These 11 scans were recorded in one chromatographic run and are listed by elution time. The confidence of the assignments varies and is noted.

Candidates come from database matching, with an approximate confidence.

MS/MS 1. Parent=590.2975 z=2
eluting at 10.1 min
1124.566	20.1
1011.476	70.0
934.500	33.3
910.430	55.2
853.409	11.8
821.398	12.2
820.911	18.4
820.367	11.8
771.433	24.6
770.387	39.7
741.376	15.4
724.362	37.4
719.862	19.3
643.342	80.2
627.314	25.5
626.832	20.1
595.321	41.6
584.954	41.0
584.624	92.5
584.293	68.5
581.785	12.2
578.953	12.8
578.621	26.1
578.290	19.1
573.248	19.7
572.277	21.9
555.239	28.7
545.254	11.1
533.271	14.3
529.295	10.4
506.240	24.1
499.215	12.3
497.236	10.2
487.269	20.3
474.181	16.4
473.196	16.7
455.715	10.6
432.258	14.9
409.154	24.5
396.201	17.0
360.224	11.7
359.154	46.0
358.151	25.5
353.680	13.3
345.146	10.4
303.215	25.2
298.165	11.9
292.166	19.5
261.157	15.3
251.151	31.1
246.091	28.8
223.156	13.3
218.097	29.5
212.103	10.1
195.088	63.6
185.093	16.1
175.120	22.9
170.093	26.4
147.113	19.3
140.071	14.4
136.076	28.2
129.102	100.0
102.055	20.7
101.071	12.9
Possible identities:
1) NMYKPADVNK, 99%
Elemental formula: C51H82N14O16S | Theoretical neutral mass: 1178.5754 Da | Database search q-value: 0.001 | Cleavage: one end was not made by the enzyme
Peaks accounted for:
ion	m/z
y1	147.11
y2	261.16
y3	360.22
y6	643.34
y7	771.43
y8	934.50
y9^2	533.27
b2	246.09
b3	409.15
b7	820.37
y1-H2O	129.10
a2	218.10
parent-NH3^2	581.79
imm(Y)	136.08

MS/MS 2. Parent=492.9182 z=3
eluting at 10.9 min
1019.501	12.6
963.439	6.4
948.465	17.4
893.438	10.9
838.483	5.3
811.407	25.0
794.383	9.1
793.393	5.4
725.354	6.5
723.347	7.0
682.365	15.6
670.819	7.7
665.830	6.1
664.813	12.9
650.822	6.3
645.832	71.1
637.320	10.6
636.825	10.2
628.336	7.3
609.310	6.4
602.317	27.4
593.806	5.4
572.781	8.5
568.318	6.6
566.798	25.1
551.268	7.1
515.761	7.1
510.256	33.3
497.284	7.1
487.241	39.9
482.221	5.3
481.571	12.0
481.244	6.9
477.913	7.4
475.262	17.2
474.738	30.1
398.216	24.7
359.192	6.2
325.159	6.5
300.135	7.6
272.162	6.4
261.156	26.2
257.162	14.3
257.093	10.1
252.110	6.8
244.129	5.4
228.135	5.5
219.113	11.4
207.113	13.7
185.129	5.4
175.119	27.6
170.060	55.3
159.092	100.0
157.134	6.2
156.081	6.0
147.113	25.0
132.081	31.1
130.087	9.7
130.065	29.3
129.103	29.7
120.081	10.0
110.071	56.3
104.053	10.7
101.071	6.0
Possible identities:
1) WSAIAHENAVHNK, 99%
Elemental formula: C65H97N21O19 | Theoretical neutral mass: 1475.7270 Da | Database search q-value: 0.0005 | Cleavage: one end was not made by the enzyme
Peaks accounted for:
ion	m/z
y1	147.11
y2	261.16
y3	398.22
y4	497.28
y5	568.32
y6	682.37
y7	811.41
y8	948.47
y8^2	474.74
y9	1019.50
y9^2	510.26
y10^2	566.80
y11^2	602.32
y12^2	645.83
y1-H2O	129.10
y1-NH3	130.09
y2-NH3	244.13
y7-H2O	793.39
y7-NH3	794.38
y11-NH3^2	593.81
y12-H2O^2	636.83
y12-NH3^2	637.32
b9-NH3	963.44
b9-NH3^2	482.22
parent-NH3^3	487.24
internal-AI-CO	157.13
internal-AI	185.13
internal-HN	252.11
internal-SAI	272.16
imm(H)	110.07
imm(W)	159.09

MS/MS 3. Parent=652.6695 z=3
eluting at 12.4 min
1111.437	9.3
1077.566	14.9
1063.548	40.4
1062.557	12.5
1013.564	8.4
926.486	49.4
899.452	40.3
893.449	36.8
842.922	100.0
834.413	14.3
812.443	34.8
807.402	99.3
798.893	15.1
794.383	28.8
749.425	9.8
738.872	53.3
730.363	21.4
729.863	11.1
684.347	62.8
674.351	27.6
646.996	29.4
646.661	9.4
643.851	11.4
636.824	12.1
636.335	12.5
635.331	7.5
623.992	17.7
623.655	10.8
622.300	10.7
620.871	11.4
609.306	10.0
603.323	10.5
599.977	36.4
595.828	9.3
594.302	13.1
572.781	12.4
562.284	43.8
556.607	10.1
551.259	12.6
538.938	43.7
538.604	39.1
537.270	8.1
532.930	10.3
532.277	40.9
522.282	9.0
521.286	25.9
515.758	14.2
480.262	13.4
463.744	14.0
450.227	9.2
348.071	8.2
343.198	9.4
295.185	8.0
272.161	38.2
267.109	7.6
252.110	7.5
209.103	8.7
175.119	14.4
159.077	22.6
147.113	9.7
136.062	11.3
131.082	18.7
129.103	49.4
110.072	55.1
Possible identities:
1) SAIAHENAVHNKYAQFR, 99%
Elemental formula: C86H130N28O25 | Theoretical neutral mass: 1954.9762 Da | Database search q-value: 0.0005 | Cleavage: one end was not made by the enzyme
Peaks accounted for:
ion	m/z
y1	175.12
y4	521.29
y5	684.35
y6	812.44
y7	926.49
y7^2	463.74
y8	1063.55
y8^2	532.28
y11^2	674.35
y12^2	738.87
y13^2	807.40
y14^2	842.92
y14^3	562.28
y15^3	599.98
y16^3	623.66
b2	159.08
b3	272.16
b4	343.20
b5	480.26
b6	609.31
b8	794.38
b9	893.45
b10^2	515.76
b11^2	572.78
b12^2	636.82
y12-H2O^2	729.86
y12-NH3^2	730.36
y13-NH3^2	798.89
y14-NH3^2	834.41
a2	131.08
parent-H2O^3	646.66
parent-NH3^3	647.00
internal-AH	209.10
internal-HN	252.11
internal-HE	267.11
imm(H)	110.07
y16^3 M+1	623.99

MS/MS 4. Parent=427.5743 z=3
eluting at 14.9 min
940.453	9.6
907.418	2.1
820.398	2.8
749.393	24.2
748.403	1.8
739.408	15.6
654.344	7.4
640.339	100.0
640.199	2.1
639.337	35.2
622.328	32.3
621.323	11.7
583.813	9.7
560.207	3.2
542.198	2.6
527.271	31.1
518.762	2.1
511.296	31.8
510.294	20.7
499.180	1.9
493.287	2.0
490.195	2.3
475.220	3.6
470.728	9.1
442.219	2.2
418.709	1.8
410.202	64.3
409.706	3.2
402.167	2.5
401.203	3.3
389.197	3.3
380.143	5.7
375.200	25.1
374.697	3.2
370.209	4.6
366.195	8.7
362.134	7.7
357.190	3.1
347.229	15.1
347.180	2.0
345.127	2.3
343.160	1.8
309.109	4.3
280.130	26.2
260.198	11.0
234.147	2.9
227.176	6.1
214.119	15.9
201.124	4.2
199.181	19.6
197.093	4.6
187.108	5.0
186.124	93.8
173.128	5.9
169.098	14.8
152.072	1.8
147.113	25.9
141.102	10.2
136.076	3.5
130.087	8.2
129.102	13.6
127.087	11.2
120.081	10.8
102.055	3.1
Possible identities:
1) IILGNDRYTSK via the M+1 peak, 99%
Elemental formula: C56H94N16O18 | Theoretical neutral mass: 1278.6932 Da | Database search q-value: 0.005
Peaks accounted for:
ion	m/z
y1	147.11
y2	234.15
y7^2	442.22
y8	940.45
y8^2	470.73
y9^2	527.27
y10^2	583.81
b2	227.18
y1-H2O	129.10
y1-NH3	130.09
y9-NH3^2	518.76
a2	199.18
imm(Y)	136.08

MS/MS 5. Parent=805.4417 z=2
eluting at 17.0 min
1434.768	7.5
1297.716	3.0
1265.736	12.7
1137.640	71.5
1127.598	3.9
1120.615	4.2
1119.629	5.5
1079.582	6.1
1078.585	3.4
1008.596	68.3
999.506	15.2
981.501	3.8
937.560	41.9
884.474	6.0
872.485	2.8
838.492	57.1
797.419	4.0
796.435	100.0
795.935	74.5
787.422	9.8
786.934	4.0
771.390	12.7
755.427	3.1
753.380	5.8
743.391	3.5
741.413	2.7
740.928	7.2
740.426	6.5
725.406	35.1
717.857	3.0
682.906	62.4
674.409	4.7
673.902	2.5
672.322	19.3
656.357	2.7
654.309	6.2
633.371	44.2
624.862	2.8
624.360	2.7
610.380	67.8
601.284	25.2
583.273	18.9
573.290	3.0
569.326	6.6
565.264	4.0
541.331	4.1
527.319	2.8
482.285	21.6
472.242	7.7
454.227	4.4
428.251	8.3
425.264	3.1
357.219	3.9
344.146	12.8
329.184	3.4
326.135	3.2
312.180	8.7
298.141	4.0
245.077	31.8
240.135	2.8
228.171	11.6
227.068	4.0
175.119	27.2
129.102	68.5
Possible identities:
1) EDVKEAVLDKGLHR via the M+1 peak, 99%
Elemental formula: C69H117N21O23 | Theoretical neutral mass: 1607.8631 Da | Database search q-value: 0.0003
Peaks accounted for:
ion	m/z
y1	175.12
y2	312.18
y3	425.26
y4	482.29
y5	610.38
y6	725.41
y7	838.49
y8	937.56
y9	1008.60
y10	1137.64
y10^2	569.33
y11	1265.74
y11^2	633.37
y12^2	682.91
y13^2	740.43
b2	245.08
b3	344.15
b4	472.24
b5	601.28
b6	672.32
b7	771.39
b8	884.47
b9	999.51
b10	1127.60
b13	1434.77
y10-H2O	1119.63
y10-NH3	1120.62
y11-H2O^2	624.36
y11-NH3^2	624.86
y12-H2O^2	673.90
b2-H2O	227.07
b3-H2O	326.14
b4-H2O	454.23
b5-H2O	583.27
b6-H2O	654.31
b7-H2O	753.38
a5	573.29
a7	743.39
parent-H2O^2	795.94
parent-NH3^2	796.44
internal-VK	228.17
internal-KEA	329.18
internal-VKEA	428.25
y12-H2O^2 M+1	674.41
y13^2 M+1	740.93

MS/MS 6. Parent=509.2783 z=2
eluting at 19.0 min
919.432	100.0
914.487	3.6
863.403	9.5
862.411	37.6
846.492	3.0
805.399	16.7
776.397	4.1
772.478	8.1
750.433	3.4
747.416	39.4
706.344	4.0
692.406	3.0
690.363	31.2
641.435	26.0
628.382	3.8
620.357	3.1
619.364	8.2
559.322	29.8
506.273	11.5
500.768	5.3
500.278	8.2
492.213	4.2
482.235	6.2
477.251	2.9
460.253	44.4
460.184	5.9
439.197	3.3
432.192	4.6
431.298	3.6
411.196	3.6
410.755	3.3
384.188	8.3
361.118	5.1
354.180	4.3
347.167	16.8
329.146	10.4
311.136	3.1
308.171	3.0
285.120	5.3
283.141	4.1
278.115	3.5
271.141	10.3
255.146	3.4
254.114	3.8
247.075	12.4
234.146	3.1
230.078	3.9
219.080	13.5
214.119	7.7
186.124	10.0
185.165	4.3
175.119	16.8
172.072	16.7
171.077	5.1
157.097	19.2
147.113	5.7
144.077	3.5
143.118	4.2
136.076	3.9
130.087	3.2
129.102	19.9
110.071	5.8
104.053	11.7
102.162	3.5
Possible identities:
1) NGVGAIYAPR, 99%
Elemental formula: C45H72N14O13 | Theoretical neutral mass: 1016.5403 Da | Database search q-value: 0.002 | Cleavage: one end was not made by the enzyme
Peaks accounted for:
ion	m/z
y1	175.12
y4	506.27
y7	747.42
y8	846.49
b2	172.07
b3	271.14
y2-NH3	255.15
b3-NH3	254.11
b4-NH3	311.14
a2	144.08
parent-H2O^2	500.28
parent-NH3^2	500.77
imm(Y)	136.08

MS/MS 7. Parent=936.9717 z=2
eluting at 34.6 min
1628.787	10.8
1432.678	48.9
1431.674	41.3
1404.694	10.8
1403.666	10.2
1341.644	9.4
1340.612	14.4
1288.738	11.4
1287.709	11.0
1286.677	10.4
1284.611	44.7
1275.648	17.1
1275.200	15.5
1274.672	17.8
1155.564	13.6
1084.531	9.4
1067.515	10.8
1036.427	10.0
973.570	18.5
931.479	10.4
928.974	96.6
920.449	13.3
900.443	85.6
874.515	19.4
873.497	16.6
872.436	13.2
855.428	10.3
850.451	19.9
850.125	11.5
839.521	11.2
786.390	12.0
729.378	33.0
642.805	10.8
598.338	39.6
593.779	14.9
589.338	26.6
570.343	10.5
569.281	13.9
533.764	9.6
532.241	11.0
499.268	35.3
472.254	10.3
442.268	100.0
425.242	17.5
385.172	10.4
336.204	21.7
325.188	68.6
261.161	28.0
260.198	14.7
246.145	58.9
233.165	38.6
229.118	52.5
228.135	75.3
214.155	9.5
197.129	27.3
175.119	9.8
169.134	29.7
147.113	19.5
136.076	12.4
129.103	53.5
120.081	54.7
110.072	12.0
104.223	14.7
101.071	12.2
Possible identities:
1) VVHYVMGNPSAEFPVQV, 99%
Elemental formula: C86H129N21O24S | Theoretical neutral mass: 1871.9240 Da | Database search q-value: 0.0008 | Cleavage: one end was not made by the enzyme
Peaks accounted for:
ion	m/z
y2	246.15
y4	442.27
y5	589.34
b3	336.20
b4	499.27
b5	598.34
b6	729.38
b8	900.44
b10	1084.53
b11	1155.56
b12	1284.61
b12^2	642.81
b13	1431.67
y2-H2O	228.14
y2-NH3	229.12
y4-NH3	425.24
b10-H2O^2	533.76
b11-H2O^2	569.28
a5	570.34
internal-PV-CO	169.13
internal-PV	197.13
internal-PVQ	325.19
internal-PSAE	385.17
internal-FPVQ	472.25
internal-PSAEF	532.24
imm(Q)	101.07
imm(H)	110.07
imm(F)	120.08
imm(Y)	136.08
b13 M+1	1432.68

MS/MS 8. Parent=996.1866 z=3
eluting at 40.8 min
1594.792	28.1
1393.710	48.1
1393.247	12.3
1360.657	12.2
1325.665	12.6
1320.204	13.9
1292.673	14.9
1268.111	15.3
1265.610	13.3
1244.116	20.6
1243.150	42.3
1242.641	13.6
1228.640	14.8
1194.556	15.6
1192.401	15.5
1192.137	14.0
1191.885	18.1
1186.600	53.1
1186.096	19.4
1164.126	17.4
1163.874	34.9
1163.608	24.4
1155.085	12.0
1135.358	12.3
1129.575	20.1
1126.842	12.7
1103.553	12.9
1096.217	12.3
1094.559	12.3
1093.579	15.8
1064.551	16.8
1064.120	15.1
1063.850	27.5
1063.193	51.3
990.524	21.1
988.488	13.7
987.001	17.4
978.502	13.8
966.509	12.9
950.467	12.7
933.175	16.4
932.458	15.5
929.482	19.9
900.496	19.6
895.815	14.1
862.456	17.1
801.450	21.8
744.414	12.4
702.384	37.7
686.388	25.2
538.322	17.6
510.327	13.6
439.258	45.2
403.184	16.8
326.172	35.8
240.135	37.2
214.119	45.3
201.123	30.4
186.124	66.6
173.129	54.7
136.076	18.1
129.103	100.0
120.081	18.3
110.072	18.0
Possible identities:
1) SISDVLNMSVEEAREHFKN[Deamidated]IPQISNK, 50%
Peaks accounted for:
ion	m/z
y6	686.39
y19^2	1129.58
y20^2	1186.60
y21^2	1243.15
y22^2	1292.67
y24^2	1393.71
b2	201.12
b4	403.18
y1-H2O	129.10
a2	173.13
internal-N[Deamidated]IP	326.17
imm(H)	110.07
imm(F)	120.08

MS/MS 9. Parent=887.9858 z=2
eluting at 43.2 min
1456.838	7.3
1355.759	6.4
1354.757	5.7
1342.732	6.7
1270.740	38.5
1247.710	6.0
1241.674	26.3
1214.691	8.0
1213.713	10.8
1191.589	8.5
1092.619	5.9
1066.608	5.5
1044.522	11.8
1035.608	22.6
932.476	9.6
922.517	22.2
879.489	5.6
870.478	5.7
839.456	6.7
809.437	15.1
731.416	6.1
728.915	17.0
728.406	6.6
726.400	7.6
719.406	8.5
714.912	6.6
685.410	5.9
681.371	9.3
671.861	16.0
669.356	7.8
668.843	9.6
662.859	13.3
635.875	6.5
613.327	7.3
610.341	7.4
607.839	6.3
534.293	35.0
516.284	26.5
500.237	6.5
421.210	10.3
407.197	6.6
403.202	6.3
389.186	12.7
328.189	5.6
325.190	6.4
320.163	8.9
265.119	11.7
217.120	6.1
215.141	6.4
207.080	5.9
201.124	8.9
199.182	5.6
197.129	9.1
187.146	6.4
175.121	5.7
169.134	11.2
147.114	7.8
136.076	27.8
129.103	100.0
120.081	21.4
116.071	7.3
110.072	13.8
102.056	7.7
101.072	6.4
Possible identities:
1) EYKLPVIHYAQLLGM, 99%
Elemental formula: C84H131N19O21S | Theoretical neutral mass: 1773.9488 Da | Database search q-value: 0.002 | Cleavage: one end was not made by the enzyme
Peaks accounted for:
ion	m/z
y2	207.08
y3	320.16
y8	932.48
y11	1241.67
y12	1354.76
b3	421.21
b4	534.29
b10^2	607.84
b11^2	671.86
b12^2	728.41
b3-H2O	403.20
b4-H2O	516.28
b11-H2O^2	662.86
b12-H2O^2	719.41
a1	102.06
a2	265.12
internal-PVIHY	610.34
internal-PVIHYA	681.37
imm(Q)	101.07
imm(H)	110.07
imm(Y)	136.08
y12 M+1	1355.76

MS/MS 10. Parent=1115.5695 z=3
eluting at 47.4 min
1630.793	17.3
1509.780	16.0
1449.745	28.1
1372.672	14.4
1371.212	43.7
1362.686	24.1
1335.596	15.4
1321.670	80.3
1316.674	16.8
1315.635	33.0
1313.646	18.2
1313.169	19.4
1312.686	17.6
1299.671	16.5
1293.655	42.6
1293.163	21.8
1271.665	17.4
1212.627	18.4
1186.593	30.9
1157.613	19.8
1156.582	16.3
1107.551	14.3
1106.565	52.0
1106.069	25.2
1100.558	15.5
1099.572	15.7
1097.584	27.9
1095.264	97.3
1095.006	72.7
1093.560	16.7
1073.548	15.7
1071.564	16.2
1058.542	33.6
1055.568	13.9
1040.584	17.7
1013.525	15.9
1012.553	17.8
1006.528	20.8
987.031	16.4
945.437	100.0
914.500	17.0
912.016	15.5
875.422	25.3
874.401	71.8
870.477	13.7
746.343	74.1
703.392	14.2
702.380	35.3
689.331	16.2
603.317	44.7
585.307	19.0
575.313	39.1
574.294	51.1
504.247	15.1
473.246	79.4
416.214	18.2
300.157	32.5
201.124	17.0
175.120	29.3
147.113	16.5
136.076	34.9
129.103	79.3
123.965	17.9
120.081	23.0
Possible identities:
1) GEIFGVVGPTGSGKSNLISDIEQLAQGDTPSNR via the M+1 peak, 99%
Elemental formula: C142H231N41O52 | Theoretical neutral mass: 3342.6692 Da | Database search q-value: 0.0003
Peaks accounted for:
ion	m/z
y1	175.12
y4	473.25
y5	574.29
y6	689.33
y7	746.34
y8	874.40
y9	945.44
y10	1058.54
y11	1186.59
y12	1315.64
y15	1630.79
y20^2	1093.56
y25^2	1293.16
y26^2	1321.67
y27^2	1371.21
b3	300.16
b5	504.25
b6	603.32
b7	702.38
b26^2	1299.67
y22-H2O^2	1156.58
y27-NH3^2	1362.69
b6-H2O	585.31
b21-NH3^2	1006.53
internal-IS	201.12
imm(F)	120.08
y25^2 M+1	1293.66

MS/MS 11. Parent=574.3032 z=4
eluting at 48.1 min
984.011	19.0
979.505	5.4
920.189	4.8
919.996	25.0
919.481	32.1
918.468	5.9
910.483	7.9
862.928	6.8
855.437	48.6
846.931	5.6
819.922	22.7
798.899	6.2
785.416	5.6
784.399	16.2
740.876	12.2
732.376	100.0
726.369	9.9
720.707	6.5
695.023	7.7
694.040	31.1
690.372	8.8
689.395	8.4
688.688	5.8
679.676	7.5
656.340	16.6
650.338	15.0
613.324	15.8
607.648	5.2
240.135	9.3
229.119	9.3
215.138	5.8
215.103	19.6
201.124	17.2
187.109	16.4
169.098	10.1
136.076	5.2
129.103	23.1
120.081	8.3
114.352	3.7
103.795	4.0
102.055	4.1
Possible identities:
1) VDLEKAASTEEVKLALDAAGLL plus a calcium ion in place of two protons (+37.947 Da), site not determined, 40%
Peaks accounted for:
ion	m/z
y14^2	740.88
y15^2	784.40
y16^2	819.92
y17^2	855.44
y18^2	919.48
y18^3	613.32
y19^2	984.01
y19^3	656.34
y20^3	694.04
y21^3	732.38
b2	215.10
y17-NH3^2	846.93
y18-H2O^2	910.48
a2	187.11
internal-DL-CO	201.12
internal-DL	229.12
imm(E)	102.06

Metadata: Species listed for the study: Nitratidesulfovibrio vulgaris str. Hildenborough and Methanococcus maripaludis S2. Sample details: treatment: monoculture; material: whole cells; medium: CCMA medium, anaerobic, 37 °C; time: stationary phase. Protease: trypsin. Spectra were acquired by HCD fragmentation; the instrument was Orbitrap Exploris 480.